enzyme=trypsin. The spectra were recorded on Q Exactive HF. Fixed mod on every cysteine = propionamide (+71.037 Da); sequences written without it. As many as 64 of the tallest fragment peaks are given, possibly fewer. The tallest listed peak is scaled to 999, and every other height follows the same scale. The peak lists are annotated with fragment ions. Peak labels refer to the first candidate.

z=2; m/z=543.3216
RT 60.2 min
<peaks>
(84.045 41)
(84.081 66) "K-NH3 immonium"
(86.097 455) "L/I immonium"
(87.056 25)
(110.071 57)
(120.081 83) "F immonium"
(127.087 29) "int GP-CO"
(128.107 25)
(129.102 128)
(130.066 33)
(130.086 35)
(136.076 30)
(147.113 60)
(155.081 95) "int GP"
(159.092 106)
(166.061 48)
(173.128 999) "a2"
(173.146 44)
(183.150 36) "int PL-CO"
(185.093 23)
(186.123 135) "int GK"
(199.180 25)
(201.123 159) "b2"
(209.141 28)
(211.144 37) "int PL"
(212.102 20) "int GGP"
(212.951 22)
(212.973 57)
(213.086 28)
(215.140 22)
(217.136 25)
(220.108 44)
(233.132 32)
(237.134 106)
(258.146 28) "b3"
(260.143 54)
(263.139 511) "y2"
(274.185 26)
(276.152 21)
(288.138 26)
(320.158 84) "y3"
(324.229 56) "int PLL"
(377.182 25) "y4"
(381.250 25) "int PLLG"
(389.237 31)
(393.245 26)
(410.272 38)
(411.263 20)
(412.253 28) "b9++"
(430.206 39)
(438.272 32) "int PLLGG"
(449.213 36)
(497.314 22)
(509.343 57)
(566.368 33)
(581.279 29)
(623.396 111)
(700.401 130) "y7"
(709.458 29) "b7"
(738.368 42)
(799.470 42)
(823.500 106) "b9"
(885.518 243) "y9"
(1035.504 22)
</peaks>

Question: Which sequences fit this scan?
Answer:
1) SIGKPLLGGPF (0.99)

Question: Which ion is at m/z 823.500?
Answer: Assignment for m/z 823.500: b9, i.e. the first 9 residues (SIGKPLLGG), charge 1+.